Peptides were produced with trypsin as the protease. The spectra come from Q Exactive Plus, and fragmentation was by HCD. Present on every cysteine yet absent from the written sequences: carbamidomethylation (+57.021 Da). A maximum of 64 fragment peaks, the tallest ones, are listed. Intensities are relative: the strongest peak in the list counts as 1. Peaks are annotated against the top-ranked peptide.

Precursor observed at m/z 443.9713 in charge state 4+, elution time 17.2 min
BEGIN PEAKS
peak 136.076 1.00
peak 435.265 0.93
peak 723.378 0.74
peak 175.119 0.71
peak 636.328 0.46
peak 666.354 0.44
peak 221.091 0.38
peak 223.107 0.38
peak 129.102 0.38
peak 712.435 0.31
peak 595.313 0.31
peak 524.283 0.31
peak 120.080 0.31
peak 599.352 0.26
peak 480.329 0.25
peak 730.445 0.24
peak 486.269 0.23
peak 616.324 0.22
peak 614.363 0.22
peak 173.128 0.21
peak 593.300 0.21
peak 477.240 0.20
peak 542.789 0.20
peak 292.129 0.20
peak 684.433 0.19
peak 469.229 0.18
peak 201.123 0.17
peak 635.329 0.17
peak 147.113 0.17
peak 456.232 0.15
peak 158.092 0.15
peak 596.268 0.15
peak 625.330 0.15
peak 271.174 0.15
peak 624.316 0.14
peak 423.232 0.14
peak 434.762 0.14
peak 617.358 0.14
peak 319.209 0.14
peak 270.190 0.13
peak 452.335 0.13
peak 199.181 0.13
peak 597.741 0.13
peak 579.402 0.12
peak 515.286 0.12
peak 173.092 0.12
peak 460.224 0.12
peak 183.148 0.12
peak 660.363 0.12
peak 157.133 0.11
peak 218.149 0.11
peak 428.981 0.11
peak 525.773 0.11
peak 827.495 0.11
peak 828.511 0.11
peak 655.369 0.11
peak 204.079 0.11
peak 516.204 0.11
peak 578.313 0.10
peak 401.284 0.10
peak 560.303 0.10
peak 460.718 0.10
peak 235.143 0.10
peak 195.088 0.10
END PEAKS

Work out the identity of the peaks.
y1	175.119
y4	456.232
y5	593.300
y8^2	516.204
y9^2	597.741
b2	270.190
b4	480.329
b5	579.402
y1-NH3	158.092
a4	452.335
Y immonium	136.076

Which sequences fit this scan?
RLPLVYCDYHGHSR (confidence 99%)

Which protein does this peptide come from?
Cytosolic carboxypeptidase 1 (AGTPBP1, Q9UPW5), residues 1008 to 1021.

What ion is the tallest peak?
The identity of the m/z 136.076 peak is Y immonium: the immonium ion of tyrosine.

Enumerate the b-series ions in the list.
b2, b4 and b5.

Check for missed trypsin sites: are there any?
It contains 1, located after R1.